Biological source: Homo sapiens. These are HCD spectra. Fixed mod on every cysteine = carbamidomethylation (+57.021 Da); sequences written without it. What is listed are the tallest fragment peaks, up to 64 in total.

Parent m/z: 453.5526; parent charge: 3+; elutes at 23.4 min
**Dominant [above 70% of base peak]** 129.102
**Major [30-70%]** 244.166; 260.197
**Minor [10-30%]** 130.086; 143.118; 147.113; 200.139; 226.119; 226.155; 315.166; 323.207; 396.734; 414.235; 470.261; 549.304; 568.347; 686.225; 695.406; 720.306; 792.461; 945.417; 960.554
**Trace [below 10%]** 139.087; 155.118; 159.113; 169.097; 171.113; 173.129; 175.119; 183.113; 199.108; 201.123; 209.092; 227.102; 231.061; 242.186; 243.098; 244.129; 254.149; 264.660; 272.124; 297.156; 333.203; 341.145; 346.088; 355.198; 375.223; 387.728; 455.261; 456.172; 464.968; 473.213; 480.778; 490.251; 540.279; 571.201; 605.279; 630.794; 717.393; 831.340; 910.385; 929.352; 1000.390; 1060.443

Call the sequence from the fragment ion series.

The uncharged mass of the precursor at m/z 453.5526 (3+) is 1357.636 Da.

Reading from the C-terminal end, the y series starts at water plus a proton (19.018):
y1 147.113: +128.095 = K
y2 260.197: +113.084 = L/I
y3 375.223: +115.026 = D
y4 490.251: +115.028 = D
y5 605.279: +115.028 = D
y6 720.306: +115.027 = D
y8 945.417: +225.111 = perhaps P + Q (order unknown)
y9 1060.443: +115.026 = D
Intact peptide (MH+) less the final y ion: 298.20 = an unassigned stretch

b series from the N-terminal end, starting value H+ (1.007):
b2 171.113: +170.106 = perhaps A + V, or G + L/I (order unknown)
b4 414.235: +243.122 = perhaps D + K, or R + S (order unknown)

Joining the ladders at b 171.113 and y 1060.443: 128.09 = K

Putting the steps together: {170.106}KD{225.111}DDDDLK. This is not a full sequence. Each L may be isoleucine.

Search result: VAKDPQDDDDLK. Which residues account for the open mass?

170.106 = VA (calculated 170.106)
225.111 = PQ (calculated 225.111)
Total: 1357.636 Da calculated, 1357.636 Da from the precursor.

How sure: 99%
Peaks accounted for: {"129.10": "y1-H2O+", "260.20": "y2+", "945.42": "y8+", "147.11": "y1+", "315.17": "internal-AKD", "130.09": "y1-NH3+", "143.12": "a2+", "720.31": "y6+", "414.24": "b4+", "686.23": "internal-PQDDDD", "490.25": "y4+", "1060.44": "y9+", "171.11": "b2+", "831.34": "y7-NH3+", "605.28": "y5+", "341.15": "internal-DPQ", "375.22": "y3+", "242.19": "y2-H2O+", "456.17": "internal-DPQD", "571.20": "internal-PQDDD", "473.21": "y8++", "346.09": "internal-DDD", "199.11": "b4-NH3++"}